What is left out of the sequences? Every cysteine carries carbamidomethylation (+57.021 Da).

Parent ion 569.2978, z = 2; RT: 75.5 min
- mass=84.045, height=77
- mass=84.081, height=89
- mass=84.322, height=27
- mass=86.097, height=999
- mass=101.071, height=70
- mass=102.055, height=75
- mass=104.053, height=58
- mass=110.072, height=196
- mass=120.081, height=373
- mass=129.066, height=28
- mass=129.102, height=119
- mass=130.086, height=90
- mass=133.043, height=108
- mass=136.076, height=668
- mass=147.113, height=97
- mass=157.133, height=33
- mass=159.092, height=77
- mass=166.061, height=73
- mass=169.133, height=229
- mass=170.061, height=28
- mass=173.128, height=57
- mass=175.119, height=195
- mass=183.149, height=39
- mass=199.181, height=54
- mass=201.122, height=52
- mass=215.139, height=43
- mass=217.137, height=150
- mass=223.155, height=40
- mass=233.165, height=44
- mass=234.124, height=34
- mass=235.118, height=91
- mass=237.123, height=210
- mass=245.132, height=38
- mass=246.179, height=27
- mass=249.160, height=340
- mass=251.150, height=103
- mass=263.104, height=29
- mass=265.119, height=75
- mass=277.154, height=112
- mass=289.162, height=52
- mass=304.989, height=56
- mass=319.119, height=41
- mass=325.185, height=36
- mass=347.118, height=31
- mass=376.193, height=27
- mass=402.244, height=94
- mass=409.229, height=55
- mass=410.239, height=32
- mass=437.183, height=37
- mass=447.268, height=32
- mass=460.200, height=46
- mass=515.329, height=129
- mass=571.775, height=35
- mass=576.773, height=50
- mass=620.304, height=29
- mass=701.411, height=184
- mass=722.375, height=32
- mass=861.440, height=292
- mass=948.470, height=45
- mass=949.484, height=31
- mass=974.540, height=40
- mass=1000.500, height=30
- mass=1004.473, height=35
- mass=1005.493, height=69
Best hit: YLCWLLNR (firm)
Precursor mass error: +0.8 ppm
Intensity explained: 50%
Measured neutral mass: 1136.581 Da
Stretches of unproven order: Y1-L2
Peak annotations: 86.097 is imm. L/I, 136.076 is imm. Y, 249.160 is a2+, 861.440 is y6+, 175.119 is y1+, 701.411 is y5+, 515.329 is y4+, 277.154 is b2+, 133.043 is imm. C(cam), 402.244 is y3+, 159.092 is imm. W, 289.162 is y2+, 460.200 is internal LCW, 437.183 is b3+, 347.118 is internal CW

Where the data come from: Digested with trypsin. Instrument: Q Exactive HF-X, HCD.